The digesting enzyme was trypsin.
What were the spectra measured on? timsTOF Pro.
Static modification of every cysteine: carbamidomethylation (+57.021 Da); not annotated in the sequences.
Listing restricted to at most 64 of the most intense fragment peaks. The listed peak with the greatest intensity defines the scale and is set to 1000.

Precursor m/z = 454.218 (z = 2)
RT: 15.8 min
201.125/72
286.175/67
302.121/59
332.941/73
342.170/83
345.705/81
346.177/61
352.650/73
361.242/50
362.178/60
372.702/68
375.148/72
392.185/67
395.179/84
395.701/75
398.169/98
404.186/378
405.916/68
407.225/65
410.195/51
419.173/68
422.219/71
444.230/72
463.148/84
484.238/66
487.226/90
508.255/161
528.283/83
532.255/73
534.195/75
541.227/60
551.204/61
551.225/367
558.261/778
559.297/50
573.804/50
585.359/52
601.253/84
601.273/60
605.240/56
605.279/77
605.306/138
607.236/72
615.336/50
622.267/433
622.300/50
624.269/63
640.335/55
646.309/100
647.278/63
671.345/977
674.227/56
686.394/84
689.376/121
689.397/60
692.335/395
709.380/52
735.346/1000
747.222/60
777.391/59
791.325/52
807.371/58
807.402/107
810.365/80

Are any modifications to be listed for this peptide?
Yes, modified as follows: oxidation on M5.

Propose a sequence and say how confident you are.
TALAM(ox)GGDR
Conf.: 0.99

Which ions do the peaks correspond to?
286.175 → b3
395.179 → y8-NH3(2+)
404.186 → y4
422.219 → precursor-CH4SO(2+)
487.226 → y5-CH4SO
534.195 → y5-NH3
551.225 → y5
558.261 → y6-CH4SO
605.240 → y6-NH3
622.267 → y6
671.345 → y7-CH4SO
735.346 → y7

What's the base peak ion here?
The ion at m/z 735.346 is y7, corresponding to the last 7 residues (LAMGGDR), charge 1+.

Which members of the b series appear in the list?
b3.

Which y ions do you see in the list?
y4, y5, y6 and y7.